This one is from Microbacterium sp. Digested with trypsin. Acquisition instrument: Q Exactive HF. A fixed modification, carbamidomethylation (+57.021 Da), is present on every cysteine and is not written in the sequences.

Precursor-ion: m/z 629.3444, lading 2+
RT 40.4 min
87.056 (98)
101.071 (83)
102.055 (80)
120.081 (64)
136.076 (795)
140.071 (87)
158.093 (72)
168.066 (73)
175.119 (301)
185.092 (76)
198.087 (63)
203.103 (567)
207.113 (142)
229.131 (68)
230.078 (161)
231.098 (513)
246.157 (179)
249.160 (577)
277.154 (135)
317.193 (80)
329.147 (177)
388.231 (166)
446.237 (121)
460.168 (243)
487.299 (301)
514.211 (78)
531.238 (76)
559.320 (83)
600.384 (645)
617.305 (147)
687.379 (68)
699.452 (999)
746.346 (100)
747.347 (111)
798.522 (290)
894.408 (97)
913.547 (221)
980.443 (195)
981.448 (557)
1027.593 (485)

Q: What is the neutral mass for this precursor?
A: Evaluating 2 × (m/z − 1.00728) gives 1256.674 Da.

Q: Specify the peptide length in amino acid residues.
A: It has 12 residues.

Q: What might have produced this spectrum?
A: TENDVVIVAAAR
Confidence: 0.99

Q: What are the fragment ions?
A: y1 = 175.12; y2 = 246.16; y3 = 317.19; y4 = 388.23; y5 = 487.30; y6 = 600.38; y7 = 699.45; y8 = 798.52; y9 = 913.55; y10 = 1027.59; b2 = 231.10; b4 = 460.17; y1-NH3 = 158.09; y2-NH3 = 229.13; a2 = 203.10; ND internal = 230.08; NDV internal = 329.15; imm N = 87.06; imm E = 102.06

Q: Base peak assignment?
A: m/z 699.452 represents y7, namely the last 7 residues (VIVAAAR), charge 1+.

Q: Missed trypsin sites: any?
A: Zero missed sites.